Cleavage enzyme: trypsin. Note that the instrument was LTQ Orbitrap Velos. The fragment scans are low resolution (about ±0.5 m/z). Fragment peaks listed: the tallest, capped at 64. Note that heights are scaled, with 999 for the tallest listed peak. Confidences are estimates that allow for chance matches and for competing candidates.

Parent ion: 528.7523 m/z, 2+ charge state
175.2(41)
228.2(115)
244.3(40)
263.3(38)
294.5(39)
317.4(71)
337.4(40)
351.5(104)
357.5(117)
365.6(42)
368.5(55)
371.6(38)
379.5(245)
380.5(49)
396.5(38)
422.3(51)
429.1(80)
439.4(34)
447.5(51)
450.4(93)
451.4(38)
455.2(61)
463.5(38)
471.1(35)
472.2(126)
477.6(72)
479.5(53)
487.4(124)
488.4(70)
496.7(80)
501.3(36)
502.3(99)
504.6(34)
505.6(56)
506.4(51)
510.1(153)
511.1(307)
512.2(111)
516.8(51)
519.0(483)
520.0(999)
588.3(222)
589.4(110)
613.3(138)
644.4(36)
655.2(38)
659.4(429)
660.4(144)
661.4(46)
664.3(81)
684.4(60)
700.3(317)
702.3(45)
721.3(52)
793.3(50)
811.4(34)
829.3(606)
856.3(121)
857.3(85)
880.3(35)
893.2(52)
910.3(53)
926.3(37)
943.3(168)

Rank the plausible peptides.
{"INESTM[+15.9949]AFK": "very strong, 99%"}

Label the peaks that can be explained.
y4 512.2, y5 613.3, y6 700.3, y7 829.3, y8 943.3, y8^2+ 472.2, b2 228.2, y7-H2O 811.4, y8-NH3 926.3, a6 664.3, p-H2O^2+ 520.0

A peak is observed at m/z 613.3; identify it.
m/z 613.3 is identified as y5, representing the last 5 residues (TMAFK), charge 1+.